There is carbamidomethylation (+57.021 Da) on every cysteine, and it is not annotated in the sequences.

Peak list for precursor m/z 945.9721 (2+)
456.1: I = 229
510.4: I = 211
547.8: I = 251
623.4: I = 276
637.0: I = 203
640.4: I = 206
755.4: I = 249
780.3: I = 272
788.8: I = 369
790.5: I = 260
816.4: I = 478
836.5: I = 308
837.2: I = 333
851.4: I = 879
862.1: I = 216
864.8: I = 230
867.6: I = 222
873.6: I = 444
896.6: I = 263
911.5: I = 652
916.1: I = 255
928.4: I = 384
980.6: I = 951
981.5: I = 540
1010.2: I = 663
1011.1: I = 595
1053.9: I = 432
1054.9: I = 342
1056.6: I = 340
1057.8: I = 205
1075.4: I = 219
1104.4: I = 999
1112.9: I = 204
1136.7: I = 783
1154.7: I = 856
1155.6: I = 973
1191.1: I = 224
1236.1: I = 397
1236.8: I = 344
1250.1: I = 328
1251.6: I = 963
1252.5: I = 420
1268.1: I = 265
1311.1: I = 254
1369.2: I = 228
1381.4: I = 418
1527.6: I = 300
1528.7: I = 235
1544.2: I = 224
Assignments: 510.4: y(4) | 623.4: y(5) | 640.4: b(5) | 755.4: b(6) | 851.4: y(7) | 911.5: b(8) | 980.6: y(8) | 981.5: y(8) iso1 | 1136.7: y(10) | 1155.6: b(10) | 1251.6: y(11) | 1252.5: y(11) iso1 | 1527.6: y(13) | 1528.7: y(13) iso1
Proposed sequence: AYEYIDGVEDILYSLK
Match probability: 0.99
Molecular formula: C88H131N17O29; Calculated monoisotopic mass: 1889.9299 Da; Mass error: -0.1 ppm; Intensity explained: 38%; Bond coverage: 8 of 15

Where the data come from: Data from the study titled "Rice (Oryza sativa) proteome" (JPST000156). Material from Oryza sativa was analysed. Conditions of this sample: material: undifferentiated cultured cells; extract: tryptic digest. The enzyme used for digestion was trypsin. Spectra from LTQ Orbitrap. Fragments were measured at unit resolution, so match them within 0.5 m/z.